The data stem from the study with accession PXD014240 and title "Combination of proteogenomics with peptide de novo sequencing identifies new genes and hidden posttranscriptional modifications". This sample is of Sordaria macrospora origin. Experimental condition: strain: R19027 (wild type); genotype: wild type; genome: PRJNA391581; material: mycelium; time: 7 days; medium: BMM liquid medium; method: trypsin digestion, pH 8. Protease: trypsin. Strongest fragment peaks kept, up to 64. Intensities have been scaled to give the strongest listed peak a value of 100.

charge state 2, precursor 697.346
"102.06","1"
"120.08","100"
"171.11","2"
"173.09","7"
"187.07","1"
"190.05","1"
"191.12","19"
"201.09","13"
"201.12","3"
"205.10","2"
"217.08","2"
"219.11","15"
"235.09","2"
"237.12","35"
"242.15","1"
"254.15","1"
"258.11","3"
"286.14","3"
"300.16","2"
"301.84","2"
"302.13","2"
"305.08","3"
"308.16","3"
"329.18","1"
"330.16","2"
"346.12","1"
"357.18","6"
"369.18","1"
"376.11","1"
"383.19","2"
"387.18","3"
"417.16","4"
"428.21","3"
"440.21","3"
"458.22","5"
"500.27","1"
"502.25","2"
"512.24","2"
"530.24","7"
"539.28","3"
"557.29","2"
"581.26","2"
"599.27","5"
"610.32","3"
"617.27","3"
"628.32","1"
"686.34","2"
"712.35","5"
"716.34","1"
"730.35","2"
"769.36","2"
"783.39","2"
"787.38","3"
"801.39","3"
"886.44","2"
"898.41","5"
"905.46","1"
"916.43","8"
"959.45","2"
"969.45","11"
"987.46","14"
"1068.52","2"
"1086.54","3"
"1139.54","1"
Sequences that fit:
1. AETDLSLADAVAFA 99%
Modified residues: none | Formula: C61H96N14O23 | Monoisotopic mass: 1392.6773 Da | Matched intensity: 79% | Backbone bonds with an ion: 11 of 13 | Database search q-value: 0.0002 | From protein: Uncharacterized protein (SMACR_06292, A0A8S8ZWH9) | Taxon: Sordaria macrospora | Residues whose order the peaks leave open: A1-E2, F13-A14
Peak identities:
| m/z | ion |
|---|---|
| 237.12 | y2 |
| 308.16 | y3 |
| 201.09 | b2 |
| 302.13 | b3 |
| 417.16 | b4 |
| 530.24 | b5 |
| 617.27 | b6 |
| 730.35 | b7 |
| 801.39 | b8 |
| 916.43 | b9 |
| 987.46 | b10 |
| 1086.54 | b11 |
| 219.11 | y2-H2O |
| 512.24 | b5-H2O |
| 599.27 | b6-H2O |
| 712.35 | b7-H2O |
| 783.39 | b8-H2O |
| 898.41 | b9-H2O |
| 969.45 | b10-H2O |
| 1068.52 | b11-H2O |
| 1139.54 | b12-H2O |
| 173.09 | a2 |
| 502.25 | a5 |
| 171.11 | AV internal |
| 187.07 | AD internal |
| 201.12 | LS internal |
| 217.08 | TD internal |
| 242.15 | AVA internal |
| 258.11 | ADA internal |
| 286.14 | DAV internal |
| 300.16 | LAD internal |
| 330.16 | TDL internal |
| 346.12 | ETD internal |
| 357.18 | ADAV internal |
| 102.06 | imm E |
| 120.08 | imm F |